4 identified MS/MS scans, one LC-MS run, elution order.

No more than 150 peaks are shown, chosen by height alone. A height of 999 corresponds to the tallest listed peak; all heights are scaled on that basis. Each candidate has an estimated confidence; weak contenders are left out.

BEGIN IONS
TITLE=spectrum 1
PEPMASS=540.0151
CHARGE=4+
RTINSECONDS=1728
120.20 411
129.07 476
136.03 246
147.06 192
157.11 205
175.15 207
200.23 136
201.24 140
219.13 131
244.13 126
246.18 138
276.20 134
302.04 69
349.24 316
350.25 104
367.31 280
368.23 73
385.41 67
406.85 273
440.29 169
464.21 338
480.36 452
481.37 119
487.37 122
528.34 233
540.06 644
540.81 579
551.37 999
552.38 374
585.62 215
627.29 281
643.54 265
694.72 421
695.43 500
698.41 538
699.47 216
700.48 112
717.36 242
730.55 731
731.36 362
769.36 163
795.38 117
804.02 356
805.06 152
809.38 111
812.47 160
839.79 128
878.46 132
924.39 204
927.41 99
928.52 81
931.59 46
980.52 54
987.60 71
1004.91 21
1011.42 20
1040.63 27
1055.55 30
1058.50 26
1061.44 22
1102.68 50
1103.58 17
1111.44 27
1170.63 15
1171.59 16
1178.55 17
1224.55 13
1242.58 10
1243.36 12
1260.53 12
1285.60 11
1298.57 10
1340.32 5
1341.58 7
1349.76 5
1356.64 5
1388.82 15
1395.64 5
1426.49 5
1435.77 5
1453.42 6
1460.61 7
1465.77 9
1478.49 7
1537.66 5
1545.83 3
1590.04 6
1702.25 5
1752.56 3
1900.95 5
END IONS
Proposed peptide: RPLLAFACDDKDGKYDSSR
How sure: 90%
Peak labels:
120.20 imm(F)
129.07 a1
136.03 imm(Y)
157.11 y1-H2O
175.15 y1
244.13 y2-H2O
276.20 b5++
349.24 y3
367.31 b3
368.23 b3 13C
385.41 b7++
406.85 y7++
464.21 y4
480.36 b4
481.37 b4 13C
487.37 y13+++
528.34 y9++
551.37 b5
552.38 b5 13C
585.62 y10++
627.29 y5
643.54 y11++
694.72 y12++
698.41 b6
699.47 b6 13C
730.55 y13++
769.36 b7
795.38 y7-NH3 or y14-NH3++
804.02 y14++
812.47 y7
839.79 y15++
927.41 y8
987.60 b9
1055.55 y9
1102.68 b10
1103.58 b10 13C
1170.63 y10
1285.60 y11

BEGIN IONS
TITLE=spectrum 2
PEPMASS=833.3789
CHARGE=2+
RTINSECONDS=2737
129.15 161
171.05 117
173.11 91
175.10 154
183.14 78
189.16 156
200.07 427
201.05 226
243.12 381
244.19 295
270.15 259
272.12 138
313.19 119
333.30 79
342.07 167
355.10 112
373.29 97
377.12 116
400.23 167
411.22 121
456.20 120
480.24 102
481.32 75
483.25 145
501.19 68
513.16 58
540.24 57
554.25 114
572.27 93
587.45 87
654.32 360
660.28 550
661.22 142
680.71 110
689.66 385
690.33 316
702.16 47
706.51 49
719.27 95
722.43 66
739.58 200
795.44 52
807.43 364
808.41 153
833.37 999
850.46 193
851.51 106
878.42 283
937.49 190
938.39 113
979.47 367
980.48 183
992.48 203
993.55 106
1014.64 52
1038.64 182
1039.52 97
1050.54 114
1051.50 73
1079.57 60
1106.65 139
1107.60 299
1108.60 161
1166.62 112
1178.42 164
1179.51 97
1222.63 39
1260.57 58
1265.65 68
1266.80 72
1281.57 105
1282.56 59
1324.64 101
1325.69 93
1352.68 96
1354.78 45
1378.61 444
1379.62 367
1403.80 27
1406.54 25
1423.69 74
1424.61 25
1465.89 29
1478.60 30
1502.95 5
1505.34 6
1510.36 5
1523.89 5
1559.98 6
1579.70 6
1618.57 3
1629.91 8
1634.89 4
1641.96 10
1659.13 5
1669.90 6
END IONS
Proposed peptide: TSVPCAGATAFPADSDR
How sure: 90%
Peak labels:
171.05 b2-H2O
175.10 y1
189.16 b2
270.15 b3-H2O
272.12 y2-H2O
377.12 y3
554.25 y11++
660.28 y6
661.22 y6 13C
689.66 y14++
739.58 y15++
807.43 y7
808.41 y7 13C
878.42 y8
979.47 y9
980.48 y9 13C
1050.54 y10
1051.50 y10 13C
1107.60 y11
1108.60 y11 13C
1178.42 y12
1179.51 y12 13C
1281.57 y13
1282.56 y13 13C
1378.61 y14
1379.62 y14 13C

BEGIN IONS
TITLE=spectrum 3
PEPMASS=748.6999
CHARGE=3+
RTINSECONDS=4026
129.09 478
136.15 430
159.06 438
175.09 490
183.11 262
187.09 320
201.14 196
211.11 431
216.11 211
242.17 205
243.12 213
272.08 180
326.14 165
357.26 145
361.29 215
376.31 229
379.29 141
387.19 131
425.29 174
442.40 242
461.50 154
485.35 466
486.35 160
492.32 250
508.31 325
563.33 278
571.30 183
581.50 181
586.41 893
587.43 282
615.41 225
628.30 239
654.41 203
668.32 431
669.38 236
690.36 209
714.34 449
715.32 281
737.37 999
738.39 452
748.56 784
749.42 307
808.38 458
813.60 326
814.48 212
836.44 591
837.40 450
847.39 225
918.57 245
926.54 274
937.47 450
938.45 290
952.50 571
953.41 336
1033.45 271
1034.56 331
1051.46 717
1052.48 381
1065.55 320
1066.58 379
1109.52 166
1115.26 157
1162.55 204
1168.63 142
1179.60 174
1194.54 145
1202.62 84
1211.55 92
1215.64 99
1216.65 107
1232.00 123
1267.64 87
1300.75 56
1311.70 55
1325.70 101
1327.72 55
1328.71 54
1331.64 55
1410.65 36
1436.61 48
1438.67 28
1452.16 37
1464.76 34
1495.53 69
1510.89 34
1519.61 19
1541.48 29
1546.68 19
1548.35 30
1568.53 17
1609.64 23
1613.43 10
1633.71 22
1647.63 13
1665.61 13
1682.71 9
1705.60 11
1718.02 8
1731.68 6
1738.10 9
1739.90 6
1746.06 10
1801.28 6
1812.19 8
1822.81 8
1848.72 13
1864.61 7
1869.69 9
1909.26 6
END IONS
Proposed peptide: KSYIATQGCLQNTVNDFWR
How sure: 90%
Peak labels:
136.15 imm(Y)
159.06 imm(W)
175.09 y1
216.11 b2
361.29 y2
379.29 b3
425.29 b8++
492.32 b4
508.31 y3
563.33 b5
581.50 y9-H2O++
654.41 b12++
737.37 y5
738.39 y5 13C
836.44 y6
937.47 y7
938.45 y7 13C
952.50 b9
953.41 b9 13C
1033.45 y8-H2O
1051.46 y8
1052.48 y8 13C
1065.55 b10
1162.55 y9-NH3
1179.60 y9

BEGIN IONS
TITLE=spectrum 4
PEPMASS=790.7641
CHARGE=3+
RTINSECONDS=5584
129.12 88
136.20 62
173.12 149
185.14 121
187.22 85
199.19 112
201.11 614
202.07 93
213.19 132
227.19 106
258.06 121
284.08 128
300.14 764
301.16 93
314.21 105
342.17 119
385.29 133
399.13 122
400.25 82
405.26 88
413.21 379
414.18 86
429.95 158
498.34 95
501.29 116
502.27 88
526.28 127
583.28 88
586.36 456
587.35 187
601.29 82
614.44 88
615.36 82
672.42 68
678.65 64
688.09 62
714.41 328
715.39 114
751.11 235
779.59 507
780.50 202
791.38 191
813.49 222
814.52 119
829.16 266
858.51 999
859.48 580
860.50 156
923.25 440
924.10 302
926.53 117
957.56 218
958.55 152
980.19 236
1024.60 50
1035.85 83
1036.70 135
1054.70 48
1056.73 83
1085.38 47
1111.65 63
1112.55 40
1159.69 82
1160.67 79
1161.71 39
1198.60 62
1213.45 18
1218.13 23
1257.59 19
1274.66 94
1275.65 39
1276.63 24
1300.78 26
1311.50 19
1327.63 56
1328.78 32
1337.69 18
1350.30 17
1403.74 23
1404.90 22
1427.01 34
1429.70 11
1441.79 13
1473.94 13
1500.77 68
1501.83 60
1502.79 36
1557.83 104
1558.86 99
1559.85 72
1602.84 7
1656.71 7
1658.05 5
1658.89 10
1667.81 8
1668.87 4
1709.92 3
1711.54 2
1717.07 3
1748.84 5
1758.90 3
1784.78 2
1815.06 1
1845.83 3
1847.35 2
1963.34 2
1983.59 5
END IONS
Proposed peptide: AEVLISTVGPEDCVVPFLTRPK
How sure: 90%
Peak labels:
129.12 y1-H2O
173.12 a2
201.11 b2
227.19 y2-NH3
300.14 b3
385.29 a4
400.25 y3
413.21 b4
414.18 b4 13C
429.95 y7++
498.34 a5
501.29 y4
526.28 b5
614.44 y5
714.41 b7
715.39 b7 13C
751.11 y13++
779.59 y14++
813.49 b8
814.52 b8 13C
829.16 y15++
858.51 y7
859.48 y7 13C
923.25 y17++
926.53 b18-H2O++
957.56 y8
958.55 y8 13C
1056.73 y9
1159.69 y10
1274.66 y11
1275.65 y11 13C
1403.74 y12
1404.90 y12 13C
1500.77 y13
1501.83 y13 13C
1557.83 y14
1558.86 y14 13C

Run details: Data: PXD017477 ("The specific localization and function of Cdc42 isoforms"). The sample under study is from Homo sapiens. Sample details: strain: HEK; material: cell lysate; extract: GFP-Trap immunoprecipitation, on-bead trypsin/LysC digest; time: 2 days after transfection. For digestion, trypsin was used. The spectra come from Orbitrap Fusion, and fragmentation was by HCD. Fragments were measured at unit resolution, so match them within 0.5 m/z.